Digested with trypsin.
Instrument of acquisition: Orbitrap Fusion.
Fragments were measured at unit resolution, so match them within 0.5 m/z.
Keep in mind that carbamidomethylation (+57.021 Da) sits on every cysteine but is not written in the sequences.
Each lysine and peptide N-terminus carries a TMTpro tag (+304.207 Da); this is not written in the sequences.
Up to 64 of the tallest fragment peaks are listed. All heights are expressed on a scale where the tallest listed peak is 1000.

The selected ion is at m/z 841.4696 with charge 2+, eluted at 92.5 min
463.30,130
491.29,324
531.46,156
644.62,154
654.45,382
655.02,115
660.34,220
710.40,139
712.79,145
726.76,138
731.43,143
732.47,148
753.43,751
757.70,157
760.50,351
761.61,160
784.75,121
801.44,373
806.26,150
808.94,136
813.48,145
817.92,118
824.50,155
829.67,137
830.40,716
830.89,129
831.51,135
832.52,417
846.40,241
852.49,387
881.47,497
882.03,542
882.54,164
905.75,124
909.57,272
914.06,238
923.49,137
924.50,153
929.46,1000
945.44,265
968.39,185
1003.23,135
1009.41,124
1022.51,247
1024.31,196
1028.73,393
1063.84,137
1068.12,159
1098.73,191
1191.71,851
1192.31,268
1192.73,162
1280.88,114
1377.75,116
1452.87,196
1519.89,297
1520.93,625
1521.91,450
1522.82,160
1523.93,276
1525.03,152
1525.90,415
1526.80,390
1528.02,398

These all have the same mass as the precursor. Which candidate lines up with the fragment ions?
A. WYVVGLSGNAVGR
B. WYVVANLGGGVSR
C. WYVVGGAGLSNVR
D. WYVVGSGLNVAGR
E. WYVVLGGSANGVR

Option A, WYVVGLSGNAVGR. In terms of matched b and y ions, the counts are 12 for A, 9 for B, 9 for C, 10 for D and 10 for E.

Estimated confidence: 99%
Explained peaks: 660.34 is y7 | 830.40 is y9 | 929.46 is y10 | 1028.73 is y11 | 1191.71 is y12 | 491.29 is b1 | 654.45 is b2 | 753.43 is b3 | 852.49 is b4 | 909.57 is b5 | 1022.51 is b6 | 1280.88 is b9 | 813.48 is y9-NH3 | 463.30 is a1 | 824.50 is a4 | 832.52 is p-H2O²⁺